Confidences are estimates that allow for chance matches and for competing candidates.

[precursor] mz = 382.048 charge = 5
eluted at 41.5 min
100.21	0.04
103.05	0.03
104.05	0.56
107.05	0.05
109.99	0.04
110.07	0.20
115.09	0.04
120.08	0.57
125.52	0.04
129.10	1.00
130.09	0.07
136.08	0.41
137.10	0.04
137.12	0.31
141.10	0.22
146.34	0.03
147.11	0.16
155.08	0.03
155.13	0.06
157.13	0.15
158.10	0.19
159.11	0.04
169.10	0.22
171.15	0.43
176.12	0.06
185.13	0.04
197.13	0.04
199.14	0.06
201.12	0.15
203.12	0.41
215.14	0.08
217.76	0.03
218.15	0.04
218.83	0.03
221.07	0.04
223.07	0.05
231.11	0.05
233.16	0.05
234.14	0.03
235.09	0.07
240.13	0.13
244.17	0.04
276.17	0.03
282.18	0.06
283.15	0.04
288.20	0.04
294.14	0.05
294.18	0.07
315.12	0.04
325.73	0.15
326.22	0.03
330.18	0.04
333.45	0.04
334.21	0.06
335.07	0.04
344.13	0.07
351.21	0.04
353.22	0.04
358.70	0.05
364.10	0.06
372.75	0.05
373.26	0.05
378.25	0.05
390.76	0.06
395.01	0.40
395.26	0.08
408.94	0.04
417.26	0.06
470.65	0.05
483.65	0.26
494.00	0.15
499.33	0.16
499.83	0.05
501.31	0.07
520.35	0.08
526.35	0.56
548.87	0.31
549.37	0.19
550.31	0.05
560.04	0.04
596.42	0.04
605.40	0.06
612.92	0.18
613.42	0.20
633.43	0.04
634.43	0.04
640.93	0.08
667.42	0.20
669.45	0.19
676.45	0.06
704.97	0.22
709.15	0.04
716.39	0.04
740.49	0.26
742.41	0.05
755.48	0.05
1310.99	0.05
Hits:
1. MVVPAALKVVRLKPTRK: 99%
Modifications: none
Chemical formula: C87H160N26O19S
Theoretical neutral mass: 1905.2074 Da
Share of listed intensity explained: 41%
Cleavages seen: 10 of 16
Measured neutral mass: 1905.204 Da
Residues the ladder does not order: M1-V2, V10-K13, P14-R16
Assignments:
| m/z | ion |
|---|---|
| 104.05 | M immonium |
| 129.10 | y1-H2O |
| 130.09 | y1-NH3 |
| 147.11 | y1 |
| 203.12 | a2 |
| 231.11 | b2 |
| 240.13 | PAA internal |
| 330.18 | b3 |
| 353.22 | PAAL internal |
| 408.94 | y10³⁺ |
| 494.00 | y13³⁺ |
| 499.33 | y8²⁺ |
| 501.31 | y4 |
| 526.35 | y14³⁺ |
| 548.87 | y9²⁺ |
| 612.92 | y10²⁺ |
| 613.42 | y10²⁺ 13C |
| 669.45 | y11²⁺ |
| 704.97 | y12²⁺ |
| 740.49 | y13²⁺ |

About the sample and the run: Sampled organism(s): Homo sapiens. Recorded for this sample: material: cell lysate; method: SILAC, Q Exactive; silac pair: MCF-10A vs MCF-7. The protease here was trypsin. Fragmentation: HCD.